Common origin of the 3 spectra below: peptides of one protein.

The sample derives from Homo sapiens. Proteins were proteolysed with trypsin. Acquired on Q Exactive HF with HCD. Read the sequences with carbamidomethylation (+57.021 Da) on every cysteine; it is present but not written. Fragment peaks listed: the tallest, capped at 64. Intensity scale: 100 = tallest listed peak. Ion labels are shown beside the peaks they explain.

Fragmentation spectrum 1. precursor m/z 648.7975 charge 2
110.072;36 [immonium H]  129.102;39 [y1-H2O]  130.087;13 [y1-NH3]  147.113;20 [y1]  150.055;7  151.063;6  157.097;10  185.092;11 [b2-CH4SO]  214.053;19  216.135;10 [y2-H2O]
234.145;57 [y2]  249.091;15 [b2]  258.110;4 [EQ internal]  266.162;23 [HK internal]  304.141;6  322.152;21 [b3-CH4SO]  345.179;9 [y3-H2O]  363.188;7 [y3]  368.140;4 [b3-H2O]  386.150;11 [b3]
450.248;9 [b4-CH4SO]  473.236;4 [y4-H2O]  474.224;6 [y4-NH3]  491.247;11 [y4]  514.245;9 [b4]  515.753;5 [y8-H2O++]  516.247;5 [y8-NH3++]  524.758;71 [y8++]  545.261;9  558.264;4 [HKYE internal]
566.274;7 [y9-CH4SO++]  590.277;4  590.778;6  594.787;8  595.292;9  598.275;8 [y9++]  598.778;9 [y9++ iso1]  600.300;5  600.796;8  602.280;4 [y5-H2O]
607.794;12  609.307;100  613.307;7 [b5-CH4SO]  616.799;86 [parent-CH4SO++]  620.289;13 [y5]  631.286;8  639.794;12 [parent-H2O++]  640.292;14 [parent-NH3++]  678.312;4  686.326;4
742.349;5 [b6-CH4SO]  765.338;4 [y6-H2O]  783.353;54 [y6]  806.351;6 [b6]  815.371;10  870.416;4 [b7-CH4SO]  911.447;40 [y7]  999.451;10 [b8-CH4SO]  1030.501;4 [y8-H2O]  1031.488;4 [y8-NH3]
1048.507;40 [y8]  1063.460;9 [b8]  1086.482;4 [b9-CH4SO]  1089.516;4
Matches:
- TM[+15.9949]HKYEQESK: 0.99

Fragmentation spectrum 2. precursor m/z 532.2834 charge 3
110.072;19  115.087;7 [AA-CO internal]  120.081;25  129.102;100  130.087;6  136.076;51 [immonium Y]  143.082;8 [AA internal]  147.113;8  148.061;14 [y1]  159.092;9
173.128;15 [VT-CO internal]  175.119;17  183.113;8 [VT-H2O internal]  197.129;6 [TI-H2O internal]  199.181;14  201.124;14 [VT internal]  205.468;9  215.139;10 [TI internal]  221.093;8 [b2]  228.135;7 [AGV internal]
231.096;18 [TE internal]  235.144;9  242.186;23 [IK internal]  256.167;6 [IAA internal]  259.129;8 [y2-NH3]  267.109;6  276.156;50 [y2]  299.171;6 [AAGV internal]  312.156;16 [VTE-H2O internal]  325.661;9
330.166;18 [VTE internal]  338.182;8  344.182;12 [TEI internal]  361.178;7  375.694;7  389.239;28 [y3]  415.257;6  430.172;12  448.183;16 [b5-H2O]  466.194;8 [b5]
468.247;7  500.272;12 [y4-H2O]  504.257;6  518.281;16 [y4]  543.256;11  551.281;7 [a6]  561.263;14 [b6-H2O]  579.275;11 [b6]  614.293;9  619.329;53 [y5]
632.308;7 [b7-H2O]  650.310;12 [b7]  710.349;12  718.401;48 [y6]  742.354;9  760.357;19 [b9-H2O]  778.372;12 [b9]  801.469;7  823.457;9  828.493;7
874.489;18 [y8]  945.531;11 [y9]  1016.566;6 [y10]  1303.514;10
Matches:
- YGGSTIAAGVVTEIKE: 0.99

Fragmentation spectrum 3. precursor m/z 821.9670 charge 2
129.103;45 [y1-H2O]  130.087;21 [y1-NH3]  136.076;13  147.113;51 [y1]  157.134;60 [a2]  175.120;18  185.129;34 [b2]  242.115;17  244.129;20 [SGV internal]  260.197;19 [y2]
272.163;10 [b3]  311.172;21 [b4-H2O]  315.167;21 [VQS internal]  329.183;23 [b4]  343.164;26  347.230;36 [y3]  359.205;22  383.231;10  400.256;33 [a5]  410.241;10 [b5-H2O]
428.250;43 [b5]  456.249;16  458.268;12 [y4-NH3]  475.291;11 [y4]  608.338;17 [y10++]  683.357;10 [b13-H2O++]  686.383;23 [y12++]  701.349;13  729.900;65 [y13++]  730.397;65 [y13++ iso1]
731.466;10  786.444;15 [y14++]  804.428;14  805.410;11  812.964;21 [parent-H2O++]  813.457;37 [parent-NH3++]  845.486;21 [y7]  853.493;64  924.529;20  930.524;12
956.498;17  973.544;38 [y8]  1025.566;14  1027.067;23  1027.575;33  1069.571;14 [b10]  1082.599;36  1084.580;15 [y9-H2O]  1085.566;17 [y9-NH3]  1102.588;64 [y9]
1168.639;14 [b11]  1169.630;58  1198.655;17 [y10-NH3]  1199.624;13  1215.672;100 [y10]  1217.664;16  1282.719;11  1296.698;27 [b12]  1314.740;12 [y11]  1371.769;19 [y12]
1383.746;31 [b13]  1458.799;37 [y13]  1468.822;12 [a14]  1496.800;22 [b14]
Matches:
- ALSGVLEQDRVQSLK: 0.99

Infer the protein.
HBS1-like protein (HBS1L, Q9Y450).

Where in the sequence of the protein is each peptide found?
ALSGVLEQDRVQSLK (115-129), TMHKYEQESK (291-300), YGGSTIAAGVVTEIKE (669-684).

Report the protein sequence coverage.
Together they cover 41 out of 684 residues (6%).